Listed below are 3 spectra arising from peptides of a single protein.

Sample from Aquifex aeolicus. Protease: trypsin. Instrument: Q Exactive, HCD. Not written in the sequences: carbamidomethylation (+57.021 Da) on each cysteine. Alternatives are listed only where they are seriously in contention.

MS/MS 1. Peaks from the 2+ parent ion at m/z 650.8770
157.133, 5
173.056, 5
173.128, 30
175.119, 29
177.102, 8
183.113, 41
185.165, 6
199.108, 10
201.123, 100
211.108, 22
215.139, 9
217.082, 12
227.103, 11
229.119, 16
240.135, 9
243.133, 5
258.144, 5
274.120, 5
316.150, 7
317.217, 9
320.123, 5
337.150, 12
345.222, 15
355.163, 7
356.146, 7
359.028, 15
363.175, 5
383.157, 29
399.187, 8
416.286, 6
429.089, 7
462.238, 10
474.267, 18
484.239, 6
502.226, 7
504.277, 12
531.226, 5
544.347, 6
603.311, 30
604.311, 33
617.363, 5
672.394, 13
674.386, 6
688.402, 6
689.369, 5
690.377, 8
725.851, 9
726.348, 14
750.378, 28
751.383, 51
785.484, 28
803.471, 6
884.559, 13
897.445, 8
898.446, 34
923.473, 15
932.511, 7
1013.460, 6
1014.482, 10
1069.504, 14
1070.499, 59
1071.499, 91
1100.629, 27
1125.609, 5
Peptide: SLSEVIQQVGLK [very strong]
Assigned peaks: 173.128 a2; 183.113 b2-H2O; 201.123 b2; 316.150 internal SEV; 317.217 y3; 399.187 b4-H2O; 416.286 y4; 544.347 y5; 672.394 y6; 785.484 y7; 884.559 y8; 1100.629 y10
Probably mixed in: EVGDFFEEAVR (2+, m/z 649.31): 175.119 y1; 229.119 b2; 345.222 y3; 474.267 y4; 603.311 y5; 750.378 y6; 897.445 y7

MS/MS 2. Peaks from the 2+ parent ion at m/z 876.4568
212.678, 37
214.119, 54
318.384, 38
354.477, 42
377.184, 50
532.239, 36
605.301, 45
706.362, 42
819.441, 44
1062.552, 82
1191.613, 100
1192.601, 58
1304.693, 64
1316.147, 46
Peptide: VNYAIEGSVLTGGACIK [very strong]
Assigned peaks: 214.119 b2; 377.184 b3; 605.301 y6; 706.362 y7; 819.441 y8; 1062.552 y11; 1191.613 y12; 1304.693 y13

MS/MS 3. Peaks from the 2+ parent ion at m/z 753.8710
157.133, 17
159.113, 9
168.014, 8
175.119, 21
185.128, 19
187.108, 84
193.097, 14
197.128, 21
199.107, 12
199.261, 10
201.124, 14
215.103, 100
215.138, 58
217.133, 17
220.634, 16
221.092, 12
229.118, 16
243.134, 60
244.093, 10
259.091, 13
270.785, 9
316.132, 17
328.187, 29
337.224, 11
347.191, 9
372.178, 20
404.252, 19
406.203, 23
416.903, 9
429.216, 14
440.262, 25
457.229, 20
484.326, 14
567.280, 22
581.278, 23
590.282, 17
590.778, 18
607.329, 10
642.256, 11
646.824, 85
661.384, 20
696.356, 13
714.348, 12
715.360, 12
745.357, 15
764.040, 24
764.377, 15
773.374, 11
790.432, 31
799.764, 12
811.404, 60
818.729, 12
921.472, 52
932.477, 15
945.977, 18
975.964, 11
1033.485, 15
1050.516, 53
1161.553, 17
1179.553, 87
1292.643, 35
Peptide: DVIEEMEKETGVK [very strong]
Assigned peaks: 187.108 a2; 215.103 b2; 215.138 internal IE-CO; 243.134 internal IE; 259.091 internal EE; 328.187 b3; 372.178 internal IEE; 404.252 y4; 457.229 b4; 581.278 y10-H2O++; 590.282 y10++; 646.824 y11++; 661.384 y6; 696.356 y12++; 745.357 precursor-NH3++; 790.432 y7; 921.472 y8; 1033.485 y9-NH3; 1050.516 y9; 1161.553 y10-H2O; 1179.553 y10; 1292.643 y11

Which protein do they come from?
Glycerol kinase (glpK, O66746).

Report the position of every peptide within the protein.
SLSEVIQQVGLK (57-68), VNYAIEGSVLTGGACIK (290-306), DVIEEMEKETGVK (382-394).

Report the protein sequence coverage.
42 of its 492 residues (9%).